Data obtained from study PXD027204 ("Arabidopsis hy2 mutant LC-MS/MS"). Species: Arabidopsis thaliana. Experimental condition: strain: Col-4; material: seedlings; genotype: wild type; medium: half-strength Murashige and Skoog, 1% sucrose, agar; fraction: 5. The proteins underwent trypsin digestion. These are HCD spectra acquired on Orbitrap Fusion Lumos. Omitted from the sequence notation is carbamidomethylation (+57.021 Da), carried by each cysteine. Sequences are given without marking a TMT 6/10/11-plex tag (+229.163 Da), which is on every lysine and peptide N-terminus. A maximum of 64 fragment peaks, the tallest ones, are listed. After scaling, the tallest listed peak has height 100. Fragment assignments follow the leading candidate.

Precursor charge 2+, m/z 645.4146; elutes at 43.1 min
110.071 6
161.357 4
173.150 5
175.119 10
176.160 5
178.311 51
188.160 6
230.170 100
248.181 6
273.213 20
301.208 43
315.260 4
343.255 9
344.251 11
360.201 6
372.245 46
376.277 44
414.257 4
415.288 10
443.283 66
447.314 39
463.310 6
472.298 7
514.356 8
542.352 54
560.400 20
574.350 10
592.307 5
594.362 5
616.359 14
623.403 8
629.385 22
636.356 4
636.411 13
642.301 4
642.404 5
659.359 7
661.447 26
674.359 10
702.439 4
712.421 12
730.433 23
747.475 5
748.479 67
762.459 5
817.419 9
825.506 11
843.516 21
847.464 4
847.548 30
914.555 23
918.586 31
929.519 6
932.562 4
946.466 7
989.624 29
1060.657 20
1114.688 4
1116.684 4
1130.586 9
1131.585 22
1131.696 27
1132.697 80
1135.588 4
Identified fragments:
| m/z | ion |
|---|---|
| 376.277 | y1 |
| 447.314 | y2 |
| 560.400 | y3 |
| 661.447 | y4 |
| 748.479 | y5 |
| 847.548 | y6 |
| 918.586 | y7 |
| 989.624 | y8 |
| 301.208 | b1 |
| 372.245 | b2 |
| 443.283 | b3 |
| 542.352 | b4 |
| 629.385 | b5 |
| 730.433 | b6 |
| 843.516 | b7 |
| 914.555 | b8 |
| 712.421 | b6-H2O |
| 825.506 | b7-H2O |
| 273.213 | a1 |
| 344.251 | a2 |
| 415.288 | a3 |
| 514.356 | a4 |
| 702.439 | a6 |
| 636.411 | prec-H2O^2+ |
| 230.170 | tag ion |
Peptide call: AAAVSTLAK
Confidence in the match: 99%
Calculated monoisotopic mass: 1288.8120 Da
Backbone bonds with an ion: 8 of 8
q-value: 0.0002
From protein: Coatomer subunit gamma (At4g34450, Q0WW26)
Position in protein: 494-502
Likely co-fragmented peptide: LEGLTGEGQR, 2+, precursor 644.86. Ions: y1 175.119, y3 360.201, b2 472.298, b4 642.404, y8 817.419, b7 929.519, y9 946.466